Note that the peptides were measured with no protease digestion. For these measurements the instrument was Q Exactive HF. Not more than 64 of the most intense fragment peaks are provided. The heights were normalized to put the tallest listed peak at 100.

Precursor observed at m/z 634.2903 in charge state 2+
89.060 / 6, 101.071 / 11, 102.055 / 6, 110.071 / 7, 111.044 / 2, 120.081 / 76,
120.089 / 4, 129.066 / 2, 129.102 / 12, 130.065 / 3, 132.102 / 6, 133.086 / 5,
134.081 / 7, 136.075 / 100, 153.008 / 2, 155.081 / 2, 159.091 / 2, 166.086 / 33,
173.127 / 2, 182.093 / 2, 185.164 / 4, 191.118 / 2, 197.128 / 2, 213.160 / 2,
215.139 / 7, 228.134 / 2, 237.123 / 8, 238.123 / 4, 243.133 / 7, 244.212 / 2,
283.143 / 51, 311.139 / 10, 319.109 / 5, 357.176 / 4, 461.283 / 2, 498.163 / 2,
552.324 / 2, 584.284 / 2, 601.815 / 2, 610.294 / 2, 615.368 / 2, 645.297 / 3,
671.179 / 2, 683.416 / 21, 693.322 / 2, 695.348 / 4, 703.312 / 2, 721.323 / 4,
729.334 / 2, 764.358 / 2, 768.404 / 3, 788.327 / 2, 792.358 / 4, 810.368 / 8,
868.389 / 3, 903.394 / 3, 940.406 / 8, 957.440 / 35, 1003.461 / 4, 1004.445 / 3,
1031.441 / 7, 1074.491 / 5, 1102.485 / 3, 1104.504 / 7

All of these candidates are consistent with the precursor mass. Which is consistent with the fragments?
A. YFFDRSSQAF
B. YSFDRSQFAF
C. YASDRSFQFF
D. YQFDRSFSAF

Chosen: A (YFFDRSSQAF).

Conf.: confident
Marked peaks: 101.071 = Q immonium, 120.081 = F immonium, 136.075 = Y immonium, 166.086 = y1, 237.123 = y2, 283.143 = a2, 311.139 = b2, 695.348 = y6, 729.334 = b5, 792.358 = y7-H2O, 810.368 = y7, 903.394 = b7, 940.406 = y8-NH3, 957.440 = y8, 1003.461 = a8, 1031.441 = b8, 1074.491 = a9, 1102.485 = b9, 1104.504 = y9